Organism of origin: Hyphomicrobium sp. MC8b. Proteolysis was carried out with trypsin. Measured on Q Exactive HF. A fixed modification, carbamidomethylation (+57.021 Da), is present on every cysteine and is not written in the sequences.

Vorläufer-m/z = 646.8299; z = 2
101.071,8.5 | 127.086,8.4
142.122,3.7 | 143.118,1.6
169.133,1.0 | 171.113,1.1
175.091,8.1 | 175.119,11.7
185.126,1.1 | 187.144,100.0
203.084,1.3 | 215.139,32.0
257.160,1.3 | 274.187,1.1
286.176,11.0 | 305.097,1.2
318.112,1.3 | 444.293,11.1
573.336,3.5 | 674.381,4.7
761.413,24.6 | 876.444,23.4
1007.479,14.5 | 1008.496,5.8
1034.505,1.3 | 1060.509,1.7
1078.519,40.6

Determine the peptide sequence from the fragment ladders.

Precursor neutral mass is 1291.645 Da (m/z 646.8299, charge state 2+).

The y series is read from the C-terminus and starts from water plus a proton (19.018):
y1 175.119: +156.101 = R
y2 274.187: +99.068 = V
y4 444.293: +170.106 = a gap consistent with A + V, or G + L/I
y5 573.336: +129.043 = E
y6 674.381: +101.045 = T
y7 761.413: +87.032 = S
y8 876.444: +115.031 = D
y9 1007.479: +131.035 = M
y10 1078.519: +71.040 = A
What remains between the final y ion and the whole peptide (MH+)? 214.13 = a gap consistent with L/I + T

Beginning at a proton (1.007), read the b ions from the N-terminus:
b2 215.139: +214.132 = a gap consistent with L/I + T
b3 286.176: +71.037 = A

Reading, N- to C-terminus: [gap 214.132]AMDSTE[gap 170.106]VR (unresolved stretches are given as masses).

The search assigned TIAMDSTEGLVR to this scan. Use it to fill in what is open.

214.132 Da is TI, whose residues add up to 214.132.
170.106 Da is GL, whose residues add up to 170.106.
The peptide's calculated mass is 1291.644 Da.

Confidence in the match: confident
Fragment annotation: 143.118 is int. GL-CO | 171.113 is int. GL | 175.091 is int. AM-CO | 175.119 is y1+ | 185.126 is int. IA | 187.144 is a2+ | 203.084 is int. AM | 215.139 is b2+ | 257.160 is y2-NH3+ | 274.187 is y2+ | 286.176 is b3+ | 318.112 is int. AMD | 444.293 is y4+ | 573.336 is y5+ | 674.381 is y6+ | 761.413 is y7+ | 876.444 is y8+ | 1007.479 is y9+ | 1060.509 is y10-H2O+ | 1078.519 is y10+